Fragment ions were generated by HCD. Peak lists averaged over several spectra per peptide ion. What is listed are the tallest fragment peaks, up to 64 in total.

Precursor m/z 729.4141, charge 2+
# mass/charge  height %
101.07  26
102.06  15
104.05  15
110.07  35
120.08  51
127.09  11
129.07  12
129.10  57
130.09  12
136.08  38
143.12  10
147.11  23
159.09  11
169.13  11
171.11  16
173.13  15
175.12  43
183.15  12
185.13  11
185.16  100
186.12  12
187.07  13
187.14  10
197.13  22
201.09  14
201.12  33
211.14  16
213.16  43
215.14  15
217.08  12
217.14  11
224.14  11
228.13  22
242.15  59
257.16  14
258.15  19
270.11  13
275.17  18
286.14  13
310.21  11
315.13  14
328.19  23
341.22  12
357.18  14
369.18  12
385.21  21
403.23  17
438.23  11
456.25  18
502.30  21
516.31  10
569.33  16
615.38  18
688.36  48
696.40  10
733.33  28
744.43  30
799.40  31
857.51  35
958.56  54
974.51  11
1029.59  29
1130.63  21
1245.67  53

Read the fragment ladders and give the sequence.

Taking the precursor at m/z 729.4141 with its charge of 2+, we get a neutral mass of 1456.814 Da.

y series | from C-terminus | start H2O + H+ (19.018):
y1 175.12: +156.10 = R
y 516.31: +341.19 = residues left unassigned
y 615.38: +99.07 = V
y 744.43: +129.05 = E
y 857.51: +113.08 = L/I
y 958.56: +101.05 = T
y 1029.59: +71.03 = A
y 1245.67: +216.08 = tentatively C + L/I, or D + T, or E + S, order unknown
The last y ion falls 212.15 short of MH+, which corresponds to tentatively L/I + V, order unknown

Stepping through the b ions from the N-terminus, beginning from a proton (1.007):
b2 213.16: +212.15 = tentatively L/I + V, order unknown
b3 328.19: +115.03 = D

Across the two ladders, b 328.19 to the complement of y 1029.59: 101.05 = T

These singly charged ions give only part of the sequence: [212.15 Da]DTATLEV[341.19 Da]R. I and L are not distinguished.

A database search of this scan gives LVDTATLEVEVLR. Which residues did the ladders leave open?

LV accounts for the 212.15 gap (calc. 212.152).
EVL accounts for the 341.19 gap (calc. 341.195).
Peptide mass: 1456.814 Da (calculated).

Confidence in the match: confident, 99%
Explained peaks:
mz,ion
102.06,Imm-E
175.12,y(1)
185.16,a(2)
213.16,b(2)
328.19,b(3)
516.31,y(4)
615.38,y(5)
696.40,b(7)-H2O
744.43,y(6)
857.51,y(7)
958.56,y(8)
1029.59,y(9)
1245.67,y(11)